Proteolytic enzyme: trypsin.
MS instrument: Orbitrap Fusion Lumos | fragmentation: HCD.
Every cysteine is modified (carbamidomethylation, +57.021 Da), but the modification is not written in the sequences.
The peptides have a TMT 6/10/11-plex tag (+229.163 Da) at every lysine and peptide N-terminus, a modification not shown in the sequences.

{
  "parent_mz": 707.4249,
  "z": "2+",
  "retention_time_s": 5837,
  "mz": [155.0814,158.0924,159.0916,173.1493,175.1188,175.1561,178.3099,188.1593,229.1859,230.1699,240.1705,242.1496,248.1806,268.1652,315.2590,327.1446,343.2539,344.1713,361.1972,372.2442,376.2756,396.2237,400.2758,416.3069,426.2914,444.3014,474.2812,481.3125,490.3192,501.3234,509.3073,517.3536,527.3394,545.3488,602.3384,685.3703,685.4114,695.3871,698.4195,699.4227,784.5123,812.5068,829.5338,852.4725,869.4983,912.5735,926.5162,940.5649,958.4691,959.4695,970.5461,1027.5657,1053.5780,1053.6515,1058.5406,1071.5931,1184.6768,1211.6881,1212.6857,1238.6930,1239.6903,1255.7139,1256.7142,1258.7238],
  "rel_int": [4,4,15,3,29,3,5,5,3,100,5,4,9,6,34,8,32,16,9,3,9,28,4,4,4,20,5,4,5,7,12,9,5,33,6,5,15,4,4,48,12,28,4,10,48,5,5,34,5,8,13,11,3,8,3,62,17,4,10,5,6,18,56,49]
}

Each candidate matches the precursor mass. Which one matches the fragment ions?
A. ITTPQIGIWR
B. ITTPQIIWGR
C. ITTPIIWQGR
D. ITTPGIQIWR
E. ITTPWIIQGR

ITTPGIQIWR, candidate D. Looking at matched b and y ions, we get 11 for A, 7 for B, 7 for C, 14 for D and 7 for E.

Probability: 99%
Labelled peaks:
230.1699 whole tag
1071.5931 y9
699.4227 b5
869.4983 y7
940.5649 b7
315.2590 a1
545.3488 b3
343.2539 b1
175.1188 y1
812.5068 b6
396.2237 internal PGIQ
444.3014 b2
344.1713 y2-NH3
159.0916 imm W
970.5461 y8
509.3073 internal PGIQI
784.5123 a6
852.4725 y7-NH3
517.3536 a3
361.1972 y2
1053.6515 b8
602.3384 y4
268.1652 internal PGI
912.5735 a7
474.2812 y3
527.3394 b3-H2O
698.4195 prec-H2O^2
242.1496 internal IQ
426.2914 b2-H2O
416.3069 a2
695.3871 internal PGIQIW
155.0814 internal PG
158.0924 y1-NH3
1053.5780 y9-H2O